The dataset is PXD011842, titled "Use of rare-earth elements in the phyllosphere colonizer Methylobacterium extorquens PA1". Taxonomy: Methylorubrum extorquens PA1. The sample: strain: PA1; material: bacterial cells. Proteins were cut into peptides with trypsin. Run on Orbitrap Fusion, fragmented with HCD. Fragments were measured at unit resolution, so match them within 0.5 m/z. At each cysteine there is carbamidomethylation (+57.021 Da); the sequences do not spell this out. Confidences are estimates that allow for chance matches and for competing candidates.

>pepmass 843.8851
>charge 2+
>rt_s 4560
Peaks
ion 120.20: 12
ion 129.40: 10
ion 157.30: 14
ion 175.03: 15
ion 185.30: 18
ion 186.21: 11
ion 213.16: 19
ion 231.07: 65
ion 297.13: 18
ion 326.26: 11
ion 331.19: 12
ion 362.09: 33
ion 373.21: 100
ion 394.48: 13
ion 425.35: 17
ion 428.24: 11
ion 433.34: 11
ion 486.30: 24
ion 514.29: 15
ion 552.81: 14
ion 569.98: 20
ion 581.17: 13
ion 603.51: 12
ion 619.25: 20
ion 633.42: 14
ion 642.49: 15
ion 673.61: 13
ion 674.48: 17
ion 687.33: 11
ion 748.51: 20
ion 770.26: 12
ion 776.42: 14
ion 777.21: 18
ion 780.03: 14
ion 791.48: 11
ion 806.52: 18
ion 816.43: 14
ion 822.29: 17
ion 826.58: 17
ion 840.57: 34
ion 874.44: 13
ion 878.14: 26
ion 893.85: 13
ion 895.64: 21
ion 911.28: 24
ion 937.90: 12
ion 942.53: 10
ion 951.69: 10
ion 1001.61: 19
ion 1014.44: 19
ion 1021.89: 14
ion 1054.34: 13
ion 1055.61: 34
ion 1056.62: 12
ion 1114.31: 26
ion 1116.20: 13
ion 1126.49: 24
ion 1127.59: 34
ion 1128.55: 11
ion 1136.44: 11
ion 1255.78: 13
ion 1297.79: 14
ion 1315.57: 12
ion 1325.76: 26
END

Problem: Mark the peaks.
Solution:
imm(F) 120.20
y1 175.03
b2-H2O 213.16
b2 231.07
b3 362.09
y3 373.21
b4 433.34
y4 486.30
y5 633.42
y6 748.51
y7 895.64
b9 1054.34
y8 1055.61
y8 isotope 1056.62
y9 1126.49
y11 1325.76

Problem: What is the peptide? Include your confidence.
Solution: TEMAQACFDFLPTR (prob. 99%)